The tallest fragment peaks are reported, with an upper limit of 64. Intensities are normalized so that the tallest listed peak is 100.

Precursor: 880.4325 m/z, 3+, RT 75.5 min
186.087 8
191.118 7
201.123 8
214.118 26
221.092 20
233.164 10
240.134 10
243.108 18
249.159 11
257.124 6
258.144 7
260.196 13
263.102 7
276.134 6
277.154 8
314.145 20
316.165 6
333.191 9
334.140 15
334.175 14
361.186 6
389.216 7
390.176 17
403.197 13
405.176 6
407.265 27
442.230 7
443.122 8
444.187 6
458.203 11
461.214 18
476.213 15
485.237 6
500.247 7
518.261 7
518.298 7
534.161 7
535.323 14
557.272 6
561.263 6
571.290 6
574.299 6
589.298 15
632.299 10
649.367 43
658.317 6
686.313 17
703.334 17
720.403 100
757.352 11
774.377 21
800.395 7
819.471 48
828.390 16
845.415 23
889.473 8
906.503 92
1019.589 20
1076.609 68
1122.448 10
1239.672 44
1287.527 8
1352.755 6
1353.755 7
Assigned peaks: 260.20 y2 +IK | 407.27 y3 +F | 535.32 y4 +Q | 649.37 y5 +N | 720.40 y6 +A | 819.47 y7 +V | 906.50 y8 +S | 1019.59 y9 +L | 1076.61 y10 +G | 1239.67 y11 +Y | 1352.76 y12 +I | 214.12 b3 +AAA | 361.19 b4 +F | 476.21 b5 +D | 589.30 b6 +L | 703.33 b7 +N | 774.38 b8 +A | 845.42 b9 +A | 1287.53 b13 | 518.30 y4-NH3 | 889.47 y8-NH3 | 458.20 b5-H2O | 571.29 b6-H2O | 686.31 b7-NH3 | 757.35 b8-NH3 | 828.39 b9-NH3 | 1122.45 b12-H2O | 333.19 a4 | 186.09 internal NA | 201.12 internal LS | 221.09 internal YG | 240.13 internal GLS-H2O | 243.11 internal NQ | 249.16 internal IY-CO | 257.12 internal NAA | 258.14 internal GLS | 263.10 internal FD | 276.13 internal QF | 277.15 internal IY | 314.15 internal ANQ | 334.14 internal AFD | 334.18 internal IYG | 389.22 internal QFI | 390.18 internal NQF | 405.18 internal AAFD | 443.12 internal C[Trioxidation]SGF | 461.21 internal ANQF | 1353.76 y12 M+1
Sequence: AAAFDLNAAC[Trioxidation]SGFIYGLSVANQFIK
Probability: 85%
PTMs: trioxidation on C10 | Monoisotopic mass: 2638.2737 Da | Source protein: Beta-ketoacyl-[acyl-carrier-protein] synthase III (fabH, A3DDZ1) | Residues: 107-131 | Precursor neutral mass: 2638.276 Da | Stretches of unproven order: C10-F13, I24-K25

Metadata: Sample details: organism: SEM1b microbial consortium (Ruminiclostridium thermocellum, Coprothermobacter proteolyticus, Methanothermobacter thermautotrophicus and others); material: cells from culture; medium: spruce cellulose medium; time: 13 h. The digest was prepared with trypsin. Run on Q Exactive, fragmented with HCD.